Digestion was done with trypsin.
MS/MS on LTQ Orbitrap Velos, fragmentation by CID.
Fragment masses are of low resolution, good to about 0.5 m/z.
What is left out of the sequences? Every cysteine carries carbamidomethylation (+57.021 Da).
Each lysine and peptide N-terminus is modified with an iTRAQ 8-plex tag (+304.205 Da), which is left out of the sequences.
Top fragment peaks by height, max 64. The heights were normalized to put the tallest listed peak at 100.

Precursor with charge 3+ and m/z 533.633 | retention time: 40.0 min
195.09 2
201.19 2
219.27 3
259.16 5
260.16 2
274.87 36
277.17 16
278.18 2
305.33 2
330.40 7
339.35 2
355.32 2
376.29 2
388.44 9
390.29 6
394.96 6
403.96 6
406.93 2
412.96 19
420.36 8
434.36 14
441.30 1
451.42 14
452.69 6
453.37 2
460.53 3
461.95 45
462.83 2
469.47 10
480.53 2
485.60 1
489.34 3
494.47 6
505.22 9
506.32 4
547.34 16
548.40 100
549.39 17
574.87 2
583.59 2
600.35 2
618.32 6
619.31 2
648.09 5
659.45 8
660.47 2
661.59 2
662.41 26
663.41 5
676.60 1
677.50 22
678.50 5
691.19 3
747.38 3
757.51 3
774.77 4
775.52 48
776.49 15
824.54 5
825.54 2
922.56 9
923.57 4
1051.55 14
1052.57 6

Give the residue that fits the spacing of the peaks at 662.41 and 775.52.
Difference 113.11, in line with leucine or isoleucine (L/I) (residue mass 113.08).

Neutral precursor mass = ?
First m/z − 1.00728, then × 3: 1597.877 Da.

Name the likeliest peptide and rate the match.
ELDIM(+15.99)EPK
Certainty: 0.99
Not ruled out: nothing close

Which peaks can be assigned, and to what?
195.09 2 ?
201.19 2 ?
219.27 3 ?
259.16 5 ?
260.16 2 ?
274.87 36 y2++
277.17 16 ?
278.18 2 ?
305.33 2 ?
330.40 7 ?
339.35 2 y3++
355.32 2 ?
376.29 2 ?
388.44 9 b4++
390.29 6 ?
394.96 6 ?
403.96 6 ?
406.93 2 ?
412.96 19 y4++
420.36 8 ?
434.36 14 b1 or y1-NH3
441.30 1 ?
451.42 14 y1
452.69 6 ?
453.37 2 ?
460.53 3 ?
461.95 45 b5++
462.83 2 ?
469.47 10 y5++
480.53 2 ?
485.60 1 ?
489.34 3 ?
494.47 6 ?
505.22 9 ?
506.32 4 ?
547.34 16 b2
548.40 100 y2
549.39 17 y2 isotope
574.87 2 ?
583.59 2 ?
600.35 2 ?
618.32 6 ?
619.31 2 ?
648.09 5 ?
659.45 8 y3-H2O
660.47 2 y3-H2O isotope
661.59 2 ?
662.41 26 b3
663.41 5 b3 isotope
676.60 1 ?
677.50 22 y3
678.50 5 y3 isotope
691.19 3 ?
747.38 3 ?
757.51 3 b4-H2O
774.77 4 ?
775.52 48 b4
776.49 15 b4 isotope
824.54 5 y4
825.54 2 y4 isotope
922.56 9 b5
923.57 4 b5 isotope
1051.55 14 b6
1052.57 6 ?

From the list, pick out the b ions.
b2, b3, b4, b5 and b6.